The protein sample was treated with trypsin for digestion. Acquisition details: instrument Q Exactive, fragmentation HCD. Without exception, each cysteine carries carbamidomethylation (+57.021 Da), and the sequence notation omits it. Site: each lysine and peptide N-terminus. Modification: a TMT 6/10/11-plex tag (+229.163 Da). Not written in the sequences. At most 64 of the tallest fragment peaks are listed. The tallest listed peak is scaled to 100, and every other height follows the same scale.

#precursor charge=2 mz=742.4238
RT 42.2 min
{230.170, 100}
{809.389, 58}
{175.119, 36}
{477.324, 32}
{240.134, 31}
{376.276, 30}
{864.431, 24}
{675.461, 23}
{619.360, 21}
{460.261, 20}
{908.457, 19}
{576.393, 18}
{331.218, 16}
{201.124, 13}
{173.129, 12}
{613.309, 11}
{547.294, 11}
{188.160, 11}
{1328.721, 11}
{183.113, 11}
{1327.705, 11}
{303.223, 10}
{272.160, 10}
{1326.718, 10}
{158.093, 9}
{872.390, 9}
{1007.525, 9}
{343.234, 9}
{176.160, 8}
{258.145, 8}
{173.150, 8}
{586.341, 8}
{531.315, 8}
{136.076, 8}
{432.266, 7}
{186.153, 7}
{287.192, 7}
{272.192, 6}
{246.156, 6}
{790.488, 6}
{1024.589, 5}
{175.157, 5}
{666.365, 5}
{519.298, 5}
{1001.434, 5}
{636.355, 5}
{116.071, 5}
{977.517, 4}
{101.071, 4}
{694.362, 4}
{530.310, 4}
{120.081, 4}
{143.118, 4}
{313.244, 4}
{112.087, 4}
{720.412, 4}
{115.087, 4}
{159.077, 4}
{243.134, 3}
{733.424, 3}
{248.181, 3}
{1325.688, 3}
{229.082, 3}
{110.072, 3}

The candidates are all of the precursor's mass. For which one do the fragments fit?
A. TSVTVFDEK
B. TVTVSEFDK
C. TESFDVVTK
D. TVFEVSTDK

TESFDVVTK, candidate C. Looking at matched b and y ions, we get 2 for A, 2 for B, 13 for C and 2 for D.

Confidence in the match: near certain
Fragment ions: 120.081 immonium F, 230.170 intact tag, 303.223 a1, 331.218 b1, 376.276 y1, 432.266 a2, 460.261 b2, 477.324 y2, 519.298 a3, 547.294 b3, 576.393 y3, 666.365 a4, 675.461 y4, 694.362 b4, 733.424 prec-H2O²⁺, 790.488 y5, 809.389 b5, 908.457 b6, 1007.525 b7, 1024.589 y7